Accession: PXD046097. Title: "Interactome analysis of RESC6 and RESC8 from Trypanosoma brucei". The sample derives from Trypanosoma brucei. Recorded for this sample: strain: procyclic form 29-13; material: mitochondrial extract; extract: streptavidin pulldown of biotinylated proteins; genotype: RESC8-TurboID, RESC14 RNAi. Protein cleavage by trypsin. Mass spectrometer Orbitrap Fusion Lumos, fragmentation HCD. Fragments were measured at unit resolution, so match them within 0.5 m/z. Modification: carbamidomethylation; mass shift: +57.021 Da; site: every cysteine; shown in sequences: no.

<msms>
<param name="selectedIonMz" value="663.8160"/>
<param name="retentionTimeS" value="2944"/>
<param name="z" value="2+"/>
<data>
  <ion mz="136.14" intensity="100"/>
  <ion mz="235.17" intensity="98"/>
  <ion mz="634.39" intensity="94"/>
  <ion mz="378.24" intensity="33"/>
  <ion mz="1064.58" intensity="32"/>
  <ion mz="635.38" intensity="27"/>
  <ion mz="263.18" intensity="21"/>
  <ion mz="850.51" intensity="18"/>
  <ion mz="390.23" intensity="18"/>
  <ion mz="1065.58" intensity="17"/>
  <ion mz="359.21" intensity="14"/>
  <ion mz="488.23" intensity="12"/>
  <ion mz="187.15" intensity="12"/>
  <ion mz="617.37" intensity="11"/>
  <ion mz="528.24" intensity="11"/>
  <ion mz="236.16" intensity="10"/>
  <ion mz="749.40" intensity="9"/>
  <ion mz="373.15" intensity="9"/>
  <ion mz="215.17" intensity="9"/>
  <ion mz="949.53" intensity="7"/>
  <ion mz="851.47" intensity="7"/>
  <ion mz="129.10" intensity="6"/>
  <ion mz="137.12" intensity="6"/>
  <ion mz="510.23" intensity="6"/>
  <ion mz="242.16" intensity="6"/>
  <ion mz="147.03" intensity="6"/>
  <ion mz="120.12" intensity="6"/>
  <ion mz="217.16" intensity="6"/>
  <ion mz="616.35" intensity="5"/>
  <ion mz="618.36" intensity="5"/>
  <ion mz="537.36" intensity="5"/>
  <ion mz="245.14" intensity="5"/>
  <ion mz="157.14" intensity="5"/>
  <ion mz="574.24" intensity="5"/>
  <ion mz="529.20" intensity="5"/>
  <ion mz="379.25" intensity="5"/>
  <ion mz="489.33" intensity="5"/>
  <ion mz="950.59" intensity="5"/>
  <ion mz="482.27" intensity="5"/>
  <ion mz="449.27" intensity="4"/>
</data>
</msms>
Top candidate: YVDVTDPFNEK
Reliability: firm, 99%
PTMs: none | Error: +2.6 ppm | Intensity explained: 68% | Bond coverage: 8 of 10 | Neutral mass: 1325.617 Da | Residues whose order the peaks leave open: Y1-V2, N9-E10
Ions assigned:
235.17  a(2)
634.39  y(5)
378.24  b(3)
1064.58  y(9)
635.38  y(5) isotope
263.18  b(2)
850.51  y(7)
390.23  y(3)
1065.58  y(9) isotope
617.37  y(5)-NH3
749.40  y(6)
373.15  y(3)-NH3
949.53  y(8)
851.47  y(7) isotope
129.10  y(1)-H2O
147.03  y(1)
120.12  imm. F
616.35  y(5)-H2O
618.36  y(5)-NH3 isotope
537.36  y(4)
245.14  b(2)-H2O
379.25  b(3) isotope
950.59  y(8) isotope
449.27  a(4)